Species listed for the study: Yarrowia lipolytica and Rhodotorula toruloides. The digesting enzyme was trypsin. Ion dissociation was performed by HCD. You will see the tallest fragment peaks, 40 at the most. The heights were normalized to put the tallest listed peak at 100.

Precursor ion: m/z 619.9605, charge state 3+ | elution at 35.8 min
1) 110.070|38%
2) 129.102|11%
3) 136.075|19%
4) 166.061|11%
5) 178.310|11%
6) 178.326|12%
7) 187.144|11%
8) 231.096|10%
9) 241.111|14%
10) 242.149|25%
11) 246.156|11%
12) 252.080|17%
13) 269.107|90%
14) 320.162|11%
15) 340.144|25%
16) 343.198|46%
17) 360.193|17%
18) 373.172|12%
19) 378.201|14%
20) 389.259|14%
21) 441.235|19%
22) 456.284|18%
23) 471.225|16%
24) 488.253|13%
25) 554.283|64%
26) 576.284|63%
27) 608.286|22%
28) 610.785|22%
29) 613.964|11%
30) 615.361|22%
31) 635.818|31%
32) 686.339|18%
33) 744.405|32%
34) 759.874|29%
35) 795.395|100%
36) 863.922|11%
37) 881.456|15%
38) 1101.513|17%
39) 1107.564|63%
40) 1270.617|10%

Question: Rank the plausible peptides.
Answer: MHAFTYPEHEQQIAR
Confidence: confident, 99%

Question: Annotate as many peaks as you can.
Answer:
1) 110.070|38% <Imm-H>
2) 129.102|11% <unassigned>
3) 136.075|19% <Imm-Y>
4) 166.061|11% <unassigned>
5) 178.310|11% <unassigned>
6) 178.326|12% <unassigned>
7) 187.144|11% <unassigned>
8) 231.096|10% <unassigned>
9) 241.111|14% <a2>
10) 242.149|25% <QI internal>
11) 246.156|11% <y2>
12) 252.080|17% <unassigned>
13) 269.107|90% <b2>
14) 320.162|11% <AFT internal>
15) 340.144|25% <b3>
16) 343.198|46% <unassigned>
17) 360.193|17% <unassigned>
18) 373.172|12% <unassigned>
19) 378.201|14% <unassigned>
20) 389.259|14% <unassigned>
21) 441.235|19% <y7++>
22) 456.284|18% <unassigned>
23) 471.225|16% <unassigned>
24) 488.253|13% <unassigned>
25) 554.283|64% <y9++>
26) 576.284|63% <y14+++>
27) 608.286|22% <unassigned>
28) 610.785|22% <unassigned>
29) 613.964|11% <precursor-H2O+++>
30) 615.361|22% <y5>
31) 635.818|31% <y10++>
32) 686.339|18% <y11++>
33) 744.405|32% <y6>
34) 759.874|29% <y12++>
35) 795.395|100% <y13++>
36) 863.922|11% <y14++>
37) 881.456|15% <y7>
38) 1101.513|17% <unassigned>
39) 1107.564|63% <y9>
40) 1270.617|10% <y10>